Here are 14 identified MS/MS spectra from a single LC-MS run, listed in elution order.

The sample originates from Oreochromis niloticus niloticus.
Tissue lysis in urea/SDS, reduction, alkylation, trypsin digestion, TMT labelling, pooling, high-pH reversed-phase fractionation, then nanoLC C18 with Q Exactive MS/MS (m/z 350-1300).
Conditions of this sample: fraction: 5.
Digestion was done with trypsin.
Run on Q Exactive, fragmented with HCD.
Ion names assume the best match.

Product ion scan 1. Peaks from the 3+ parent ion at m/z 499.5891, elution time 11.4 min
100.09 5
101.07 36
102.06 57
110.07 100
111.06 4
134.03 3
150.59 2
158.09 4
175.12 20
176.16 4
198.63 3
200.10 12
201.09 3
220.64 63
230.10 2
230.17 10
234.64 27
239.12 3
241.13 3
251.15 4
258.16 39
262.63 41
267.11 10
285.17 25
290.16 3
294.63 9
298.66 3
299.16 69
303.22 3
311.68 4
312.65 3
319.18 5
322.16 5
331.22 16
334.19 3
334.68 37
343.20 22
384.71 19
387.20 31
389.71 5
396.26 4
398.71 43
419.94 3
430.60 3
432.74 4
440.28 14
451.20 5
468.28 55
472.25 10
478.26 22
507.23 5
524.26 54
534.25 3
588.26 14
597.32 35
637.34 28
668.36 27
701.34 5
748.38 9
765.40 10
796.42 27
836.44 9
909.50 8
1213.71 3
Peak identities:
* 175.12 = y1 +R
* 322.16 = y2 +M(ox)
* 451.20 = y3 +E
* 588.26 = y4 +H
* 294.63 = y4^2
* 701.34 = y5 +I
* 331.22 = b1 +(tmt)-T
* 468.28 = b2 +H
* 234.64 = b2^2
* 597.32 = b3 +E
* 299.16 = b3^2
* 668.36 = b4 +A
* 334.68 = b4^2
* 796.42 = b5 +Q
* 398.71 = b5^2
* 909.50 = b6 +I
* 158.09 = y1-NH3
* 258.16 = y2-CH4SO
* 387.20 = y3-CH4SO
* 524.26 = y4-CH4SO
* 262.63 = y4-CH4SO^2
* 637.34 = y5-CH4SO
* 765.40 = y6-CH4SO
* 836.44 = y7-CH4SO
* 290.16 = b3-H2O^2
* 389.71 = b5-H2O^2
* 303.22 = a1
* 440.28 = a2
* 478.26 = prec-CH4SO^3
* 200.10 = internal-AQ
* 201.09 = internal-EA
* 239.12 = internal-HE-CO
* 251.15 = internal-IH
* 267.11 = internal-HE
* 101.07 = immonium Q
* 102.06 = immonium E
* 110.07 = immonium H
* 230.17 = whole tag
Top hit: (tmt)-THEAQIHEM(ox)R (0.99)

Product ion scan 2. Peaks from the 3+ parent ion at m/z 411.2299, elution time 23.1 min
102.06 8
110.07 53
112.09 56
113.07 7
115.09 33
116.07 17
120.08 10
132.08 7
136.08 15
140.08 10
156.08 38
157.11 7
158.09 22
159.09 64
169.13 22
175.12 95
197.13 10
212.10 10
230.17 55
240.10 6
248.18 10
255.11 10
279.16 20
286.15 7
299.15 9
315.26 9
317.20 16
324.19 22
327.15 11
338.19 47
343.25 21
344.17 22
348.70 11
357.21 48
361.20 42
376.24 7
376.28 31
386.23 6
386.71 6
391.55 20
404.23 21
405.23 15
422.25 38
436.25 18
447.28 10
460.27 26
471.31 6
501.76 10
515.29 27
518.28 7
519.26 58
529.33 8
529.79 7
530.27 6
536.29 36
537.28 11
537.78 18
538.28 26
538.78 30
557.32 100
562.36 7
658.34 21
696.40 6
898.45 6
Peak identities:
* 175.12 = y1 +R
* 361.20 = y2 +W
* 460.27 = y3 +V
* 557.32 = y4 +P
* 279.16 = y4^2
* 357.21 = y5^2 +R
* 317.20 = b1 +(tmt)-S
* 404.23 = b2 +S
* 519.26 = b3 +D
* 338.19 = b4^2 +R
* 386.71 = b5^2 +P
* 436.25 = b6^2 +V
* 157.11 = y1-H2O
* 158.09 = y1-NH3
* 344.17 = y2-NH3
* 696.40 = y5-NH3
* 348.70 = y5-NH3^2
* 898.45 = y7-NH3
* 386.23 = b2-H2O
* 658.34 = b4-NH3
* 376.24 = a2
* 405.23 = prec-H2O^3
* 169.13 = internal-PV-CO
* 197.13 = internal-PV
* 286.15 = internal-VW
* 112.09 = immonium R-NH3
* 159.09 = immonium W
* 230.17 = whole tag
Top hit: (tmt)-SSDRPVWR (0.99)

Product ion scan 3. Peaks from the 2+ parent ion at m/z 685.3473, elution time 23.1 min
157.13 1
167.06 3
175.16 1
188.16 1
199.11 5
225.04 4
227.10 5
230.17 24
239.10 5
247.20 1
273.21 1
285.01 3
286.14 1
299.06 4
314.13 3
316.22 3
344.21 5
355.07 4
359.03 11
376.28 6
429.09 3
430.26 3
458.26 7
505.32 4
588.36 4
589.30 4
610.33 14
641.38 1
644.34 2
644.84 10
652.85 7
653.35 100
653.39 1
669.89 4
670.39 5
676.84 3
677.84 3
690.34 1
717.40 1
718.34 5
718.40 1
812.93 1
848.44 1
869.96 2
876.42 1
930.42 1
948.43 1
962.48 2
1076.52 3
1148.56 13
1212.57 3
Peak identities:
* 376.28 = y1 +K(tmt)
* 505.32 = y2 +E
* 344.21 = b1 +(tmt)-N
* 458.26 = b2 +N
* 589.30 = b3 +M
* 718.34 = b4 +E
* 588.36 = y3-CH4SO
* 717.40 = y4-CH4SO
* 848.44 = y5-CH4SO
* 962.48 = y6-CH4SO
* 930.42 = b6-CH4SO
* 316.22 = a1
* 430.26 = a2
* 690.34 = a4
* 653.35 = prec-CH4SO^2
* 676.84 = prec-NH3^2
* 230.17 = whole tag
Top hit: (tmt)-NNMEM(ox)EK(tmt) (0.90)

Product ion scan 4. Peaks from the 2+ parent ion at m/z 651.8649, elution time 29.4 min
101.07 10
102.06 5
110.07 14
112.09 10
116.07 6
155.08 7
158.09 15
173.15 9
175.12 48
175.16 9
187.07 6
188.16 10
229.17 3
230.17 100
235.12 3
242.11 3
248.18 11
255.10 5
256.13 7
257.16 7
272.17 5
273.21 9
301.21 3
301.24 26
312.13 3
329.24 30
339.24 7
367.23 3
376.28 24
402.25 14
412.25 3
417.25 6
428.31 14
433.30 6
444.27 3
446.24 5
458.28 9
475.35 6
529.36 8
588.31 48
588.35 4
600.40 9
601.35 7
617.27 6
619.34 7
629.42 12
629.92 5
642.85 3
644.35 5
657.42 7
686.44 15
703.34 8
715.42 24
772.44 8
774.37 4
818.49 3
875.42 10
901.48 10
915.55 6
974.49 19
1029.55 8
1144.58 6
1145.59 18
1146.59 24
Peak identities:
* 175.12 = y1 +R
* 402.25 = y3 +QV
* 588.31 = y5 +GE
* 703.34 = y6 +D
* 774.37 = y7 +A
* 875.42 = y8 +T
* 974.49 = y9 +V
* 329.24 = b1 +(tmt)-V
* 428.31 = b2 +V
* 529.36 = b3 +T
* 600.40 = b4 +A
* 715.42 = b5 +D
* 772.44 = b6 +G
* 901.48 = b7 +E
* 1029.55 = b8 +Q
* 158.09 = y1-NH3
* 257.16 = y2-NH3
* 301.24 = a1
* 187.07 = internal-AD
* 101.07 = immonium Q
* 102.06 = immonium E
* 112.09 = immonium R-NH3
* 230.17 = whole tag
Top hit: (tmt)-VVTADGEQVR (0.99)

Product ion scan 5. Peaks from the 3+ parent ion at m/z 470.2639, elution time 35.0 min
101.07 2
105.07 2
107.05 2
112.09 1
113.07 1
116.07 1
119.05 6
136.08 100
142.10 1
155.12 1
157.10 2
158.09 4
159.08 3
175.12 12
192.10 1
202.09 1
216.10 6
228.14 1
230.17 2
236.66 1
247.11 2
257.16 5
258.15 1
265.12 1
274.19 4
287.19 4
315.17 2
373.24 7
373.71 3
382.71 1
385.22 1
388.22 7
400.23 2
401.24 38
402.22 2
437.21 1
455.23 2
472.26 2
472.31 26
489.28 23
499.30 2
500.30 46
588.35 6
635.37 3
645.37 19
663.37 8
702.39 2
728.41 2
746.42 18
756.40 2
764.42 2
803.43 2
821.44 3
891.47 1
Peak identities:
* 175.12 = y1 +R
* 274.19 = y2 +V
* 489.28 = y4 +SQ
* 588.35 = y5 +V
* 645.37 = y6 +G
* 746.42 = y7 +T
* 287.19 = b1 +(tmt)-G
* 401.24 = b2 +N
* 500.30 = b3 +V
* 663.37 = b4 +Y
* 764.42 = b5 +T
* 821.44 = b6 +G
* 158.09 = y1-NH3
* 257.16 = y2-NH3
* 385.22 = y3-NH3
* 728.41 = y7-H2O
* 891.47 = y8-H2O
* 803.43 = b6-H2O
* 373.24 = a2
* 472.31 = a3
* 635.37 = a4
* 157.10 = internal-GV
* 159.08 = internal-TG
* 216.10 = internal-SQ
* 247.11 = internal-YT-H2O
* 258.15 = internal-TGV
* 265.12 = internal-YT
* 315.17 = internal-VSQ
* 101.07 = immonium Q
* 112.09 = immonium R-NH3
* 136.08 = immonium Y
* 230.17 = whole tag
Top hit: (tmt)-GNVYTGVSQVR (0.99)

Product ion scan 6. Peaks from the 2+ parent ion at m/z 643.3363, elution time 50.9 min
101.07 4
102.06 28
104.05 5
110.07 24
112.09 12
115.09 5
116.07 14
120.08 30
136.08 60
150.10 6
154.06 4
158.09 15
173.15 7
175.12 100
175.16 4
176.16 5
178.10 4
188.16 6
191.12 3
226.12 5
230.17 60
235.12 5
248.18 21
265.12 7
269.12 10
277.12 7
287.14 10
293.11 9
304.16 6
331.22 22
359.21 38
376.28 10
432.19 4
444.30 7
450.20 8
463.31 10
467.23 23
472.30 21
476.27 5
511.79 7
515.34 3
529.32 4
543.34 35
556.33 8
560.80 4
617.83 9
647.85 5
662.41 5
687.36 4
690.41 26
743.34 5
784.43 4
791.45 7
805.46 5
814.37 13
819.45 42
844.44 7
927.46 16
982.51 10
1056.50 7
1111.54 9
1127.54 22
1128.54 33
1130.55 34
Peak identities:
* 175.12 = y1 +R
* 304.16 = y2 +E
* 467.23 = y3 +Y
* 743.34 = y5 +FE
* 814.37 = y6 +A
* 927.46 = y7 +I
* 359.21 = b1 +(tmt)-E
* 472.30 = b2 +I
* 543.34 = b3 +A
* 690.41 = b4 +F
* 819.45 = b5 +E
* 982.51 = b6 +Y
* 158.09 = y1-NH3
* 287.14 = y2-NH3
* 450.20 = y3-NH3
* 331.22 = a1
* 444.30 = a2
* 515.34 = a3
* 662.41 = a4
* 791.45 = a5
* 265.12 = internal-EY-CO
* 277.12 = internal-FE
* 293.11 = internal-EY
* 102.06 = immonium E
* 112.09 = immonium R-NH3
* 120.08 = immonium F
* 136.08 = immonium Y
* 230.17 = whole tag
Top hit: (tmt)-EIAFEYER (0.99)

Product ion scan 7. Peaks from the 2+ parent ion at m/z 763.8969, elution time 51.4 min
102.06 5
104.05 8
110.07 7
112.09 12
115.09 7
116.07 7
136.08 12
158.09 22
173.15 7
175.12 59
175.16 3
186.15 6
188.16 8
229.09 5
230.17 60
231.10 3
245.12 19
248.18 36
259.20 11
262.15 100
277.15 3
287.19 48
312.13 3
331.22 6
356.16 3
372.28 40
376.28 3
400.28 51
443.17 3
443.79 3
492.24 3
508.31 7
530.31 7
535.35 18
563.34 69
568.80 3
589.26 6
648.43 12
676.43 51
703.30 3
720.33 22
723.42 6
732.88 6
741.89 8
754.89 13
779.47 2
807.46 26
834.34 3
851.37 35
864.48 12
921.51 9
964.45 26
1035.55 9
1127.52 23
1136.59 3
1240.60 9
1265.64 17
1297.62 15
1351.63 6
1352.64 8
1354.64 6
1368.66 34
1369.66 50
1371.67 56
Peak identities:
* 175.12 = y1 +R
* 262.15 = y2 +S
* 492.24 = y4 +TE
* 720.33 = y7 +GGN
* 851.37 = y8 +M
* 964.45 = y9 +I
* 1127.52 = y10 +Y
* 1240.60 = y11 +L
* 287.19 = b1 +(tmt)-G
* 400.28 = b2 +L
* 563.34 = b3 +Y
* 676.43 = b4 +I
* 807.46 = b5 +M
* 864.48 = b6 +G
* 921.51 = b7 +G
* 1035.55 = b8 +N
* 1136.59 = b9 +T
* 1265.64 = b10 +E
* 158.09 = y1-NH3
* 245.12 = y2-NH3
* 589.26 = y5-NH3
* 703.30 = y7-NH3
* 834.34 = y8-NH3
* 259.20 = a1
* 372.28 = a2
* 535.35 = a3
* 648.43 = a4
* 779.47 = a5
* 754.89 = prec-H2O^2
* 229.09 = internal-GGN
* 231.10 = internal-TE
* 277.15 = internal-LY
* 102.06 = immonium E
* 104.05 = immonium M
* 112.09 = immonium R-NH3
* 136.08 = immonium Y
* 230.17 = whole tag
Top hit: (tmt)-GLYIMGGNTESR (0.99)

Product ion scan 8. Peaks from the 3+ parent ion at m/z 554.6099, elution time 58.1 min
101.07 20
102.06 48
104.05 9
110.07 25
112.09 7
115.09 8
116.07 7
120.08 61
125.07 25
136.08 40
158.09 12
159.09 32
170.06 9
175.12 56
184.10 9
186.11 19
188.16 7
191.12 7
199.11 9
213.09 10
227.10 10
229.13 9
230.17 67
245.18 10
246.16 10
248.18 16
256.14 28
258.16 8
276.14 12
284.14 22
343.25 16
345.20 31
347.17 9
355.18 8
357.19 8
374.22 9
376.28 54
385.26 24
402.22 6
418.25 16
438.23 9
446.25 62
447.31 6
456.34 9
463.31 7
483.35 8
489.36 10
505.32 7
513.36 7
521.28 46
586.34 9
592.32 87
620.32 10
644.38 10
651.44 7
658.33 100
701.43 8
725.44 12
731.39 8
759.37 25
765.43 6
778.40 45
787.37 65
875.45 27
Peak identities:
* 175.12 = y1 +R
* 246.16 = y2 +A
* 374.22 = y3 +Q
* 521.28 = y4 +F
* 592.32 = y5 +A
* 778.40 = y6 +W
* 875.45 = y7 +P
* 438.23 = y7^2
* 345.20 = b1 +(tmt)-D
* 446.25 = b2 +T
* 658.33 = b4 +PD
* 787.37 = b5 +E
* 158.09 = y1-NH3
* 229.13 = y2-NH3
* 357.19 = y3-NH3
* 418.25 = a2
* 759.37 = a5
* 199.11 = internal-TP
* 213.09 = internal-PD
* 227.10 = internal-EP
* 256.14 = internal-PW-CO
* 276.14 = internal-FQ
* 284.14 = internal-PW
* 347.17 = internal-AFQ
* 355.18 = internal-PWA
* 101.07 = immonium Q
* 102.06 = immonium E
* 112.09 = immonium R-NH3
* 120.08 = immonium F
* 159.09 = immonium W
* 230.17 = whole tag
Top hit: (tmt)-DTPDEPWAFQAR (0.99)

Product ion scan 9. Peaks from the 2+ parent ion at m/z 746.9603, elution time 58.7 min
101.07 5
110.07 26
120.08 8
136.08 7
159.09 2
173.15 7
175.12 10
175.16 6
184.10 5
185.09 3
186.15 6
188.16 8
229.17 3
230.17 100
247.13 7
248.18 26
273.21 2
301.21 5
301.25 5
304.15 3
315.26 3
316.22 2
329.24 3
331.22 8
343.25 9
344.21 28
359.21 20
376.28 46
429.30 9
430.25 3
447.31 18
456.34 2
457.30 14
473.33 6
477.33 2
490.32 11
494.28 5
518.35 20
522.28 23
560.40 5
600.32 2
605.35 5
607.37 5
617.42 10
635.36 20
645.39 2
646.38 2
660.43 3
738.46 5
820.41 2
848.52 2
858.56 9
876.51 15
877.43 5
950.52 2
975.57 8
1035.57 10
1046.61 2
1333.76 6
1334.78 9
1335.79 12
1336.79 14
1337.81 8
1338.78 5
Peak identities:
* 376.28 = y1 +K(tmt)
* 447.31 = y2 +A
* 518.35 = y3 +A
* 617.42 = y4 +V
* 858.56 = y6 +IQ
* 359.21 = b1 +(tmt)-E
* 522.28 = b2 +Y
* 635.36 = b3 +I
* 876.51 = b5 +IQ
* 975.57 = b6 +V
* 1046.61 = b7 +A
* 429.30 = y2-H2O
* 331.22 = a1
* 494.28 = a2
* 607.37 = a3
* 101.07 = immonium Q
* 136.08 = immonium Y
* 230.17 = whole tag
Top hit: (tmt)-EYIIQVAAK(tmt) (0.99)

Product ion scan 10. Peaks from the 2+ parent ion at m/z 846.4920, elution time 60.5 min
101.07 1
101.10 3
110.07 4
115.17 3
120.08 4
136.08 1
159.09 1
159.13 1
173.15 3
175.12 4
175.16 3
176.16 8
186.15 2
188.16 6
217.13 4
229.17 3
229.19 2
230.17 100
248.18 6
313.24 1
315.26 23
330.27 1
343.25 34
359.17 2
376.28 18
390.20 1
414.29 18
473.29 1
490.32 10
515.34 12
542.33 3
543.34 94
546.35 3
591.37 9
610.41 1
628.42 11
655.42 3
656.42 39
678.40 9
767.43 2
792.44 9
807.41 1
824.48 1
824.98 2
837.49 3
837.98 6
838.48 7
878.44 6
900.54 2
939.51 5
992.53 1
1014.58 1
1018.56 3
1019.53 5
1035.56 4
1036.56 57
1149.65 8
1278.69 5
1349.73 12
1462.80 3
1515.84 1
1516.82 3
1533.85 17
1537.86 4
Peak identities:
* 376.28 = y1 +K(tmt)
* 490.32 = y2 +N
* 591.37 = y3 +T
* 678.40 = y4 +S
* 792.44 = y5 +N
* 939.51 = y6 +F
* 1036.56 = y7 +P
* 1149.65 = y8 +I
* 1278.69 = y9 +E
* 1349.73 = y10 +A
* 343.25 = b1 +(tmt)-I
* 414.29 = b2 +A
* 543.34 = b3 +E
* 656.42 = b4 +I
* 900.54 = b6 +PF
* 1014.58 = b7 +N
* 473.29 = y2-NH3
* 1018.56 = y7-H2O
* 1019.53 = y7-NH3
* 315.26 = a1
* 515.34 = a3
* 628.42 = a4
* 837.49 = prec-H2O^2
* 837.98 = prec-NH3^2
* 359.17 = internal-PFN
* 120.08 = immonium F
* 230.17 = whole tag
* 838.48 = prec-NH3^2 iso1
Top hit: (tmt)-IAEIPFNSTNK(tmt) (0.99)

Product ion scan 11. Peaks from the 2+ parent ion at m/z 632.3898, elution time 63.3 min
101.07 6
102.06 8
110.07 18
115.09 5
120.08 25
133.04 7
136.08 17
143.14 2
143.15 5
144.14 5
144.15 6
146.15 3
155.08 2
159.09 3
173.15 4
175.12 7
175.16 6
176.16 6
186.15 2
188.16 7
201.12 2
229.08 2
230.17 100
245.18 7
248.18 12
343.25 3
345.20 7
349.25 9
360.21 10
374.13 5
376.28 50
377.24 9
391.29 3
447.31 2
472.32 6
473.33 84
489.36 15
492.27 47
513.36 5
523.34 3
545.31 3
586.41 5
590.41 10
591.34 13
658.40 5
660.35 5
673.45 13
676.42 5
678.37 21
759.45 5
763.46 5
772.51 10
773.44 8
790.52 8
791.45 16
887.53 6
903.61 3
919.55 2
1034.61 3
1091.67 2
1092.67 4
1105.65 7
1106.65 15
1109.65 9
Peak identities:
* 376.28 = y1 +K(tmt)
* 473.33 = y2 +P
* 586.41 = y3 +L
* 673.45 = y4 +S
* 772.51 = y5 +V
* 887.53 = y6 +D
* 377.24 = b1 +(tmt)-F
* 492.27 = b2 +D
* 591.34 = b3 +V
* 678.37 = b4 +S
* 791.45 = b5 +L
* 660.35 = b4-H2O
* 773.44 = b5-H2O
* 349.25 = a1
* 763.46 = a5
* 201.12 = internal-SL
* 120.08 = immonium F
* 230.17 = whole tag
Top hit: (tmt)-FDVSLPK(tmt) (0.99)

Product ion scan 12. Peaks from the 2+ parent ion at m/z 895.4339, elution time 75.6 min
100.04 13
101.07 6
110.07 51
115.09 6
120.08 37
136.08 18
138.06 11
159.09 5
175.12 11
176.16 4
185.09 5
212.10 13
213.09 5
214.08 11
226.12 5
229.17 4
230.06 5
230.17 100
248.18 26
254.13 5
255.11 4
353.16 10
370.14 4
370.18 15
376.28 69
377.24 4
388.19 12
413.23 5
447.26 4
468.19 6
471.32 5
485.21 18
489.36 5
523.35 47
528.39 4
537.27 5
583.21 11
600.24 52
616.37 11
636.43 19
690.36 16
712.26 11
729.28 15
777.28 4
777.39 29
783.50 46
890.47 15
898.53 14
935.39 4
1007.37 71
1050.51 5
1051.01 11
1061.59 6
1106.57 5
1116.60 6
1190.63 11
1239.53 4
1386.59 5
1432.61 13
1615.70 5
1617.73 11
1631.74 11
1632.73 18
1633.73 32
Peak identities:
* 376.28 = y1 +K(tmt)
* 523.35 = y2 +F
* 636.43 = y3 +L
* 783.50 = y4 +F
* 898.53 = y5 +D
* 1061.59 = y6 +Y
* 1190.63 = y7 +E
* 100.04 = b1 +(ac)-G
* 214.08 = b2 +N
* 370.18 = b3 +R
* 485.21 = b4 +D
* 600.24 = b5 +D
* 729.28 = b6 +E
* 1007.37 = b8 +YD
* 353.16 = b3-NH3
* 468.19 = b4-NH3
* 583.21 = b5-NH3
* 712.26 = b6-NH3
* 120.08 = immonium F
* 136.08 = immonium Y
* 230.17 = whole tag
Top hit: (ac)-GNRDDEYDFLFK(tmt) (0.99)

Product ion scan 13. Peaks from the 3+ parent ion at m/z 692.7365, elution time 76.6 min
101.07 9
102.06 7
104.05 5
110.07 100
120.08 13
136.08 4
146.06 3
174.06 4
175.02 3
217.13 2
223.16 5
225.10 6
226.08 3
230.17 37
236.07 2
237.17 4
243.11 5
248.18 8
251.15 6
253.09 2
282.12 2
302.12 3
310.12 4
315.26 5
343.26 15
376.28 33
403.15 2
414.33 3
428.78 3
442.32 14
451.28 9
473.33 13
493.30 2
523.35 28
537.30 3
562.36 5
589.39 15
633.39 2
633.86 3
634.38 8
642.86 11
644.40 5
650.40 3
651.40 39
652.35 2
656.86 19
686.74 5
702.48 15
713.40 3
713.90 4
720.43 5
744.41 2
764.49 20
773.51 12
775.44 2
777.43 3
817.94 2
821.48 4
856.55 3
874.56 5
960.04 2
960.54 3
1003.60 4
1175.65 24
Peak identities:
* 376.28 = y1 +K(tmt)
* 523.35 = y2 +F
* 651.40 = y3 +Q
* 764.49 = y4 +L
* 451.28 = y5^2 +H
* 537.30 = y7^2 +GD
* 652.35 = y9^2 +TE
* 744.41 = y11^2 +LA
* 817.94 = y12^2 +F
* 343.26 = b1 +(tmt)-L
* 442.32 = b2 +V
* 589.39 = b3 +F
* 702.48 = b4 +L
* 773.51 = b5 +A
* 874.56 = b6 +T
* 1003.60 = b7 +E
* 1175.65 = b9 +GD
* 656.86 = b10^2 +H
* 713.40 = b11^2 +L
* 777.43 = b12^2 +Q
* 633.39 = y3-H2O
* 634.38 = y3-NH3
* 856.55 = b6-H2O
* 315.26 = a1
* 414.33 = a2
* 686.74 = prec-H2O^3
* 223.16 = internal-HL-CO
* 225.10 = internal-DH-CO
* 251.15 = internal-HL
* 253.09 = internal-DH
* 310.12 = internal-GDH
* 403.15 = internal-TEGD
* 101.07 = immonium Q
* 102.06 = immonium E
* 110.07 = immonium H
* 120.08 = immonium F
* 230.17 = whole tag
* 713.90 = b11^2 iso1
Top hit: (tmt)-LVFLATEGDHLQFK(tmt) (0.99)

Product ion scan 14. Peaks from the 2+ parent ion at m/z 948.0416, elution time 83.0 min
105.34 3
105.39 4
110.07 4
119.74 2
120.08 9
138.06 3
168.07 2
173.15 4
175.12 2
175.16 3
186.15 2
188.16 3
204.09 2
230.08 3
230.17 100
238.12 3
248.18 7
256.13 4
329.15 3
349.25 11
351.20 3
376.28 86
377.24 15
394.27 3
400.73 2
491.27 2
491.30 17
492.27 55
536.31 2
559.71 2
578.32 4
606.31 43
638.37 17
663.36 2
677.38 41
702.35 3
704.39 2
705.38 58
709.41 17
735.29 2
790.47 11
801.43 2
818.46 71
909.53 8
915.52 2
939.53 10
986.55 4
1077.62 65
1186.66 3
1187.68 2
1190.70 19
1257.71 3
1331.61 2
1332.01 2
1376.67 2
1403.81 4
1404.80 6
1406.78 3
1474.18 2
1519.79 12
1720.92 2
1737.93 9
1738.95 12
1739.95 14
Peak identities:
* 376.28 = y1 +K(tmt)
* 491.30 = y2 +D
* 638.37 = y3 +F
* 709.41 = y4 +A
* 909.53 = y6 +SL
* 1077.62 = y8 +PA
* 1190.70 = y9 +L
* 1403.81 = y11 +NV
* 377.24 = b1 +(tmt)-F
* 492.27 = b2 +D
* 606.31 = b3 +N
* 705.38 = b4 +V
* 818.46 = b5 +L
* 915.52 = b6 +P
* 986.55 = b7 +A
* 1257.71 = b10 +SLA
* 1519.79 = b12 +FD
* 801.43 = b5-NH3
* 349.25 = a1
* 578.32 = a3
* 677.38 = a4
* 790.47 = a5
* 939.53 = prec-NH3^2
* 230.08 = internal-DN
* 238.12 = internal-PAS-H2O
* 256.13 = internal-PAS
* 329.15 = internal-DNV
* 120.08 = immonium F
* 230.17 = whole tag
Top hit: (tmt)-FDNVLPASLAFDK(tmt) (0.99)